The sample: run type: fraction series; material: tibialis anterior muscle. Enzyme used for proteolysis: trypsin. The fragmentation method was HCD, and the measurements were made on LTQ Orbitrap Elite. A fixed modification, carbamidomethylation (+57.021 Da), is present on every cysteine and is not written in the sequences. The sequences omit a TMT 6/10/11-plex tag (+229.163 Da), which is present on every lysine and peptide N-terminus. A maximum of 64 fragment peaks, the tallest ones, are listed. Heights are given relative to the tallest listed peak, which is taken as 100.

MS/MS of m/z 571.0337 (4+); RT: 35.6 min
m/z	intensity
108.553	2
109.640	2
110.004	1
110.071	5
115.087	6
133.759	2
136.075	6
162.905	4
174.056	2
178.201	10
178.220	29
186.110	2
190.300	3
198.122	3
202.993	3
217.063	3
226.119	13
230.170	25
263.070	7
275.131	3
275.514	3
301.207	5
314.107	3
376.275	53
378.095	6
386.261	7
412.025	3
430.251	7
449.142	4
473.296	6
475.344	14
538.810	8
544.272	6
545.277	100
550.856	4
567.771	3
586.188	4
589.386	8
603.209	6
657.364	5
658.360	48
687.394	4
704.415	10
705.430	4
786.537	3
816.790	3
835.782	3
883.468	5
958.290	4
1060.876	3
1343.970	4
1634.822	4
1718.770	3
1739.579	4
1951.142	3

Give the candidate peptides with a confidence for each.
AEDLPQM[Oxidation]DDAVM[Oxidation]DNVK (prob. 99%)

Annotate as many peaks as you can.
376.275 y1
475.344 y2
589.386 y3
704.415 y4
301.207 b1
430.251 b2
545.277 b3
658.360 b4
883.468 b6
687.394 y4-NH3
198.122 internal PQ-CO
226.119 internal PQ
263.070 internal M[Oxidation]D
378.095 internal M[Oxidation]DD
603.209 internal PQM[Oxidation]DD
230.170 intact tag

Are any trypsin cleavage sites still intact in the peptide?
None present.

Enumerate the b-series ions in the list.
b1, b2, b3, b4 and b6.

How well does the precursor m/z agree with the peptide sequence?
The calculated m/z is 571.0328, so the error is +1.6 ppm.